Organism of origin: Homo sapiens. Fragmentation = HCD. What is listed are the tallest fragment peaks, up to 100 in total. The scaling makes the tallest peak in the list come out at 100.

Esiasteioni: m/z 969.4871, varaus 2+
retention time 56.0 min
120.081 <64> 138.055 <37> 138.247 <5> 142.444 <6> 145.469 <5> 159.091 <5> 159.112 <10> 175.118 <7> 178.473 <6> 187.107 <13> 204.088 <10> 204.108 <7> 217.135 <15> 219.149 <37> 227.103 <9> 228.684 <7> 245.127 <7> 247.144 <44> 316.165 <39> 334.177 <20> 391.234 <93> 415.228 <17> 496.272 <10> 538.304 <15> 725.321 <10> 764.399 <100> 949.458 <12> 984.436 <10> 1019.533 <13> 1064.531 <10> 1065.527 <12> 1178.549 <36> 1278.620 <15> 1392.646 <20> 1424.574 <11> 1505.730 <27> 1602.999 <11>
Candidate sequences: {"FVSVLDVNDNAPEFPFK": "secure, 99%"}
Mods: none
Calculated mass: 1936.9571 Da
Precursor error: +1.3 ppm
Backbone bonds with an ion: 8 of 16
Protein's organism: Homo sapiens
Order not shown by the fragments: F1-V2, D6-V7, N8-A11, P12-E13, P15-K17
Peak labels: 764.399 [y6], 391.234 [y3], 120.081 [Imm-F], 247.144 [b2], 316.165 [b3-H2O], 219.149 [a2], 1178.549 [y10], 1505.730 [y13], 1392.646 [y12], 334.177 [b3], 217.135 [int. FP-CO], 538.304 [y4], 187.107 [int. VS], 159.112 [int. VS-CO], 227.103 [int. PE], 245.127 [int. FP]